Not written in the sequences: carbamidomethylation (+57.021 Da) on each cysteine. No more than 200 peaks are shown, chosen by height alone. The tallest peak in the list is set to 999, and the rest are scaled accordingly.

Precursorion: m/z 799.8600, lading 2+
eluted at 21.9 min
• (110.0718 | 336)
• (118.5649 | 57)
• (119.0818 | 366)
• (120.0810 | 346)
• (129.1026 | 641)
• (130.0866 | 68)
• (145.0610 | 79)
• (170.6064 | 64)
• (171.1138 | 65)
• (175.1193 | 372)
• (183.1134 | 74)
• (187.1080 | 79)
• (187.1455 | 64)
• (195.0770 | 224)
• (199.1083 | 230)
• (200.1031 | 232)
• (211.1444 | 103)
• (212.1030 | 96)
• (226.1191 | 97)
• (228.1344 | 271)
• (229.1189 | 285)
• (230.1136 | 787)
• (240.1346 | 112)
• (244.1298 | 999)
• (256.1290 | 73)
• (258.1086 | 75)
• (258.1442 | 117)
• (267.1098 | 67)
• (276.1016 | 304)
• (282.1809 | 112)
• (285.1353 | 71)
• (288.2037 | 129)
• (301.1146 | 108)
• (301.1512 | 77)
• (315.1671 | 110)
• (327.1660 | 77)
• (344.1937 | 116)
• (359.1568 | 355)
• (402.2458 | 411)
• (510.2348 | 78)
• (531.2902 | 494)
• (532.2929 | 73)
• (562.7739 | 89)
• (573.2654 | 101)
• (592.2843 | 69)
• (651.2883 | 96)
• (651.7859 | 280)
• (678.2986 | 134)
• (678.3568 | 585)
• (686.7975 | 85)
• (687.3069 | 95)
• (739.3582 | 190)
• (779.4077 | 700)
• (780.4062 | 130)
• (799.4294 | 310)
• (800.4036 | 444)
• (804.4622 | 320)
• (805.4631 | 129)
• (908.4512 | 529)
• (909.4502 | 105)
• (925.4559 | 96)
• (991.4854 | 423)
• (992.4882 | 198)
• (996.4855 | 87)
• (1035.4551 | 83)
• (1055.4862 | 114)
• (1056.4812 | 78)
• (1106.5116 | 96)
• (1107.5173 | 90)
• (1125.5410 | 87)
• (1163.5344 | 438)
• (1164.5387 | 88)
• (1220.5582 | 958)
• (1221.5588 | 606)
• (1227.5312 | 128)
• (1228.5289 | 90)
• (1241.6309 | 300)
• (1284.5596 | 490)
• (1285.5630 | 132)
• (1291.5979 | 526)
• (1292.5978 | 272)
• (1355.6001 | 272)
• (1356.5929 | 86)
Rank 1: SGVAGGDM[Oxidation]ETFENIR
Conf.: high, 99%
Chemical formula: C65H103N19O26S
Monoisotopic mass: 1597.7042 Da
Precursor mass error: +0.8 ppm
Share of listed intensity explained: 57%
Backbone bonds with an ion: 12 of 14
From protein: Mucin-5B (MUC5B, Q9HC84)
Location: 1801-1815
Peptide ends: one end was not made by the enzyme
Residues whose order the peaks leave open: S1-G2, G6-D7
Fragment ions:
immonium F 120.0810
b2+ 145.0610
y1+ 175.1193
b3-H2O+ 226.1191
GVA internal 228.1344
b3+ 244.1298
y2+ 288.2037
AGGD internal 301.1146
b4+ 315.1671
y3+ 402.2458
y4+ 531.2902
y4+ isotope 532.2929
y12++ 678.2986
y5+ 678.3568
y6+ 779.4077
y6+ isotope 780.4062
y7+ 908.4512
y7+ isotope 909.4502
y8-CH4SO+ 991.4854
y8-CH4SO+ isotope 992.4882
y8+ 1055.4862
y8+ isotope 1056.4812
y9-CH4SO+ 1106.5116
y9-CH4SO+ isotope 1107.5173
y10-CH4SO+ 1163.5344
y10-CH4SO+ isotope 1164.5387
y11-CH4SO+ 1220.5582
y11-CH4SO+ isotope 1221.5588
y10+ 1227.5312
y10+ isotope 1228.5289
y11+ 1284.5596
y11+ isotope 1285.5630
y12-CH4SO+ 1291.5979
y12-CH4SO+ isotope 1292.5978
y12+ 1355.6001
y12+ isotope 1356.5929

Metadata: Species sampled: Homo sapiens. The sample: material: sputum. The protease used was trypsin. Data acquired on Q Exactive HF.